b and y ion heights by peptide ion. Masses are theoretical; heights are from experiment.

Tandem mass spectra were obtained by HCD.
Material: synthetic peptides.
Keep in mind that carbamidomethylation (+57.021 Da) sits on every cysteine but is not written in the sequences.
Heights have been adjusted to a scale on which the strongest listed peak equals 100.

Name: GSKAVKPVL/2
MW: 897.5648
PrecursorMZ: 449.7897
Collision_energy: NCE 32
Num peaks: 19
132.102 18 y1
145.061 10 b2
231.170 11 y2
273.156 10 b3
286.182 1 b6++
328.223 100 y3
334.708 33 b7++
344.193 46 b4
377.763 25 y7++
384.242 20 b8++
421.279 9 y8++
443.261 50 b5
456.318 38 y4
555.386 18 y5
571.356 20 b6
626.424 41 y6
668.409 5 b7
754.519 9 y7
767.477 8 b8

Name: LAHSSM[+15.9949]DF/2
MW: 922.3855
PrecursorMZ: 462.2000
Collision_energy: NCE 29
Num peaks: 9
166.086 84 y1
281.113 32 y2
322.147 5 b6++
322.187 36 b3
379.661 39 b7++
409.219 16 b4
496.251 12 b5
643.287 31 b6
758.314 100 b7

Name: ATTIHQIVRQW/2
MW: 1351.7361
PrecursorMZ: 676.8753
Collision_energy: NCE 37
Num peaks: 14
173.092 9 b2
205.097 15 y1
274.140 5 b3
483.767 33 y7++
489.257 18 y3
524.283 9 b5
588.325 19 y4
652.341 9 b6
701.409 48 y5
765.425 4 b7
829.468 88 y6
966.527 100 y7
1079.611 15 y8
1180.659 12 y9

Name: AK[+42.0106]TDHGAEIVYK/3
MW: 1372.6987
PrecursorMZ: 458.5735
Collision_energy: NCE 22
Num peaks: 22
147.113 5 y1
242.150 19 b2
298.145 11 b5++
310.176 6 y2
326.656 4 b6++
343.198 1 b3
362.175 3 b7++
409.245 3 y3
426.696 4 b8++
458.748 17 y8++
483.238 3 b9++
516.261 5 y9++
522.329 3 y4
532.772 2 b10++
566.785 100 y10++
651.371 5 y5
651.838 31 y11++
722.408 3 y6
779.430 10 y7
852.385 4 b8
965.469 4 b9
1064.537 3 b10

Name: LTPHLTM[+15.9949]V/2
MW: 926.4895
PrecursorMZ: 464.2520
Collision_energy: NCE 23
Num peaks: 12
118.086 21 y1
215.139 47 b2
265.122 7 y2
357.186 8 y6++
366.169 4 y3
405.713 13 b7++
449.251 5 b4
562.335 3 b5
663.382 4 b6
713.365 100 y6
810.418 12 b7
814.413 9 y7

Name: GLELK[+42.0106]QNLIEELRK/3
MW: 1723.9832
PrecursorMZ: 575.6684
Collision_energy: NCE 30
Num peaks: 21
147.113 6 y1
171.113 40 b2
300.155 22 b3
303.214 2 y2
337.695 2 y5++
394.237 3 y6++
413.239 7 b4
416.298 8 y3
507.801 13 y8++
545.341 11 y4
571.830 38 y9++
583.345 2 b5
656.883 97 y10++
674.383 37 y5
713.425 78 y11++
777.946 100 y12++
787.467 28 y6
825.446 2 b7
900.551 7 y7
1014.594 19 y8
1142.653 17 y9

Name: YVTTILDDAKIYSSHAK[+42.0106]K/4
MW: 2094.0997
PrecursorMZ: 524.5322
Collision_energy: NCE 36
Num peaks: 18
147.113 31 y1
263.139 33 b2
317.218 36 y2
388.255 36 y3
488.267 10 y8++
506.603 8 y13+++
525.314 14 y4
552.314 20 y9++
587.833 25 y10++
612.346 10 y5
645.346 12 y11++
699.378 54 y6
702.859 62 y12++
759.402 88 y13++
815.944 44 y14++
862.442 100 y7
975.526 68 y8
1103.621 22 y9

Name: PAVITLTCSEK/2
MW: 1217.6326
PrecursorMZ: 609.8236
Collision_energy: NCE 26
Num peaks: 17
147.113 3 y1
169.097 83 b2
268.166 92 b3
276.155 2 y2
363.187 4 y3
381.250 25 b4
482.297 10 b5
523.218 9 y4
525.779 1 y9++
595.381 5 b6
624.266 27 y5
696.429 2 b7
737.350 28 y6
838.398 100 y7
951.482 83 y8
1050.550 62 y9
1121.587 24 y10

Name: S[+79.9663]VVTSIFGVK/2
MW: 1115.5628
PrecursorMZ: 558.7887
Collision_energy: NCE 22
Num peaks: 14
147.113 9 y1
267.074 13 b2
282.181 2 y5++
303.203 5 y3
366.142 22 b3
425.755 33 y8++
450.271 8 y4
467.190 4 b4
475.289 1 y9++
563.355 8 y5
650.387 28 y6
751.435 100 y7
850.503 65 y8
949.572 2 y9

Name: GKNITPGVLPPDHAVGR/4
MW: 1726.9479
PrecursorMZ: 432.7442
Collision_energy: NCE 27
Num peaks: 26
175.119 1 y1
186.124 3 b2
257.653 6 b5++
270.156 3 y5++
283.484 6 y8+++
300.167 2 b3
321.179 1 y9+++
327.670 1 y6++
331.209 2 y3
376.196 18 y7++
384.224 3 b8++
402.246 4 y4
405.560 21 y12+++
413.251 4 b4
424.722 100 y8++
481.264 9 y9++
514.298 6 b5
539.305 7 y5
559.309 6 y11++
607.836 7 y12++
654.332 3 y6
668.373 6 b7
751.385 15 y7
767.441 12 b8
848.437 19 y8
961.521 2 y9

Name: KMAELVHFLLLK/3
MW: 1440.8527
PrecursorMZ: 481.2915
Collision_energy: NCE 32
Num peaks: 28
147.113 100 y1
260.143 5 b2
260.197 46 y2
331.180 2 b3
373.281 21 y3
385.750 57 y6++
405.221 61 b7++
435.284 11 y7++
460.222 9 b4
478.755 80 b8++
486.365 23 y4
491.826 16 y8++
535.297 59 b9++
556.347 9 y9++
573.307 20 b5
591.866 54 y10++
633.433 59 y5
648.381 4 b11++
657.386 39 y11++
672.375 34 b6
770.492 66 y6
809.434 18 b7
869.561 29 y7
956.502 4 b8
982.645 12 y8
1069.586 5 b9
1111.687 9 y9
1182.724 7 y10

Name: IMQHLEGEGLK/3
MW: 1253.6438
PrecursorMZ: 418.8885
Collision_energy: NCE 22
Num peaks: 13
147.113 2 y1
245.132 5 b2
317.218 2 y3
373.208 1 y7++
441.738 12 y8++
503.282 5 y5
505.767 20 y9++
510.249 2 b4
571.287 100 y10++
632.325 5 y6
745.409 5 y7
882.468 6 y8
995.461 2 b9

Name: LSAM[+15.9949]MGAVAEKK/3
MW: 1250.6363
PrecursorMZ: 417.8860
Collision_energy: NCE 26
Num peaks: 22
147.113 9 y1
201.123 14 b2
238.147 6 y4++
275.208 20 y2
287.682 8 y5++
323.200 2 y6++
351.711 1 y7++
404.250 9 y3
417.231 7 y8++
419.196 15 b4
475.287 47 y4
490.749 38 y9++
526.267 45 y10++
550.236 1 b5
569.783 100 y11++
574.356 24 y5
607.258 6 b6
645.393 14 y6
678.295 7 b7
702.414 42 y7
833.455 39 y8
980.490 7 y9